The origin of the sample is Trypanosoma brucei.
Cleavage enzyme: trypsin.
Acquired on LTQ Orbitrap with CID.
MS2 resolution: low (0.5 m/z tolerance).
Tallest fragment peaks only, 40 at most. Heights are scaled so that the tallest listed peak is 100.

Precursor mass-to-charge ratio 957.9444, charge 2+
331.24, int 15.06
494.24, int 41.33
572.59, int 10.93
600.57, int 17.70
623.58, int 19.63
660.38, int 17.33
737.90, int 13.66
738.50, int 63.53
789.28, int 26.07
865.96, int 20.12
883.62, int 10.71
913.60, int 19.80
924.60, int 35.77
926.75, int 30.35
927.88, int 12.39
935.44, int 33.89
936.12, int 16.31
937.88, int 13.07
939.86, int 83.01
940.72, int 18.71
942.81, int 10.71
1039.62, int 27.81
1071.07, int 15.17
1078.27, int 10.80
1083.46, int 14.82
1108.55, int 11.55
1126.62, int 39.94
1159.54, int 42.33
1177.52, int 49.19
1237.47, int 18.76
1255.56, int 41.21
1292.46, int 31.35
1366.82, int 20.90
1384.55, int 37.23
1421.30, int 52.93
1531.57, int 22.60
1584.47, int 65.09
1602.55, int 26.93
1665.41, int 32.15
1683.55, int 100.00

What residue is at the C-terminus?
R, that is, arginine.

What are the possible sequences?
{"AIQAFEESDSVDEYVGR": "almost certain, 99%"}

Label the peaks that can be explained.
y3 (331.24); y4 (494.24); b6 (660.38); y6 (738.50); b7 (789.28); y15++ (865.96); y16-H2O++ (913.60); y8 (924.60); y9 (1039.62); b10 (1078.27); y10-H2O (1108.55); y10 (1126.62); b11-H2O (1159.54); b11 (1177.52); y11-H2O (1237.47); y11 (1255.56); b12 (1292.46); y12 (1384.55); y13 (1531.57); b14 (1584.47); y14 (1602.55); b15 (1683.55)